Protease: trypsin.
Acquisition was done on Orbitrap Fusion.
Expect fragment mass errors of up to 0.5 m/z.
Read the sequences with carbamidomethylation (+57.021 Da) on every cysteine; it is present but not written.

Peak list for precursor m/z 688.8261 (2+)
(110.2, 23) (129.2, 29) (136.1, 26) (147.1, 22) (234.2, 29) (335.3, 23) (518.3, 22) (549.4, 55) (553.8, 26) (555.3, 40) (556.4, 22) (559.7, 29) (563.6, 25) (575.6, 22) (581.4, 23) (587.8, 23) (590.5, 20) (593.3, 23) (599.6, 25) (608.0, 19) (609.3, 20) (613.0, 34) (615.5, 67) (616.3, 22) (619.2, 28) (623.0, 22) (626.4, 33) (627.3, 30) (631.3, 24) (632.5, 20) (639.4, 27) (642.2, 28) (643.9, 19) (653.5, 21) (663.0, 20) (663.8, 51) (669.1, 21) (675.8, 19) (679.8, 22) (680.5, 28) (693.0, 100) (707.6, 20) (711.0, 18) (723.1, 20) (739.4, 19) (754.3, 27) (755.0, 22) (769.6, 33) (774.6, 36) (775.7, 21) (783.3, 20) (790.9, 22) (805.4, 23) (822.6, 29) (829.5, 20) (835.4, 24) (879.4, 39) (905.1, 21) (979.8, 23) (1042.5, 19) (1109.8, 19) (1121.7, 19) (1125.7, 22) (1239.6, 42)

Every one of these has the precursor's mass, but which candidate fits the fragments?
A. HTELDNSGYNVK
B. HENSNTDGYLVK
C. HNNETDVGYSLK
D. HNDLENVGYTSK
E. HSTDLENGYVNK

D. For the b and y ions, the match counts are 3 for A, 4 for B, 7 for C, 13 for D and 4 for E.

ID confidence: 99%
Peaks accounted for:
  147.1 y1
  335.3 y3
  555.3 y5
  1239.6 y11
  609.3 b5
  879.4 b8
  1042.5 b9
  129.2 y1-H2O
  805.4 b7-NH3
  234.2 y2 or b2-H2O
  679.8 prec-H2O++
  136.1 immonium Y